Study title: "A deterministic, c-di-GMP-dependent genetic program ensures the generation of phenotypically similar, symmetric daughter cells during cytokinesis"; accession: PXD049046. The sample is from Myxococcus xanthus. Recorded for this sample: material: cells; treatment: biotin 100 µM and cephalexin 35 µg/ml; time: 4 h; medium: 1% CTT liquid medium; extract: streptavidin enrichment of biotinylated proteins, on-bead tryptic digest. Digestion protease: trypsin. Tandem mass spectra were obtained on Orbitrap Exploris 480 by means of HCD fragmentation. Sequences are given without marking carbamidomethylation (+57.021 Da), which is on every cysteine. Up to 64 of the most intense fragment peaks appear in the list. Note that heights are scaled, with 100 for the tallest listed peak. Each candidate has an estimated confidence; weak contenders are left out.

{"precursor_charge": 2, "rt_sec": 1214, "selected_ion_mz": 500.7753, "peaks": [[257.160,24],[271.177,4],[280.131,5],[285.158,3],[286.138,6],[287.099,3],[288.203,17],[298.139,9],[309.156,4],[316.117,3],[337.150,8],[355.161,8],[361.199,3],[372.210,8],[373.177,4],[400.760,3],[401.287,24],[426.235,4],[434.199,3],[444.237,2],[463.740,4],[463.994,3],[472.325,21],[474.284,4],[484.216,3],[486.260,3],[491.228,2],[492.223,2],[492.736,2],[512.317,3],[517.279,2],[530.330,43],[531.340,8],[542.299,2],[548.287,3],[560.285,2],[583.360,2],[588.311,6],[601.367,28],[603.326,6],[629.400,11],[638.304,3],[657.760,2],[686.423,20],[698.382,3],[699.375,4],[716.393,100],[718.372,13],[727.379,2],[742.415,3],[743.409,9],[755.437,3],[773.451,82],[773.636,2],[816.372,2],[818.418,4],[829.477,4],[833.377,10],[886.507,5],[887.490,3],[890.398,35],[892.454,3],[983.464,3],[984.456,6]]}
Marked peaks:
288.203 → y2
401.287 → y3
472.325 → y4
601.367 → y5
716.393 → y6
829.477 → y7
886.507 → y8
285.158 → b4
271.177 → y2-NH3
583.360 → y5-H2O
698.382 → y6-H2O
257.160 → a4
286.138 → int. GLD
316.117 → int. DEA
ID: GGGLDEALLR [low]; or GGGIDEALLR [low]
Measured neutral mass: 999.536 Da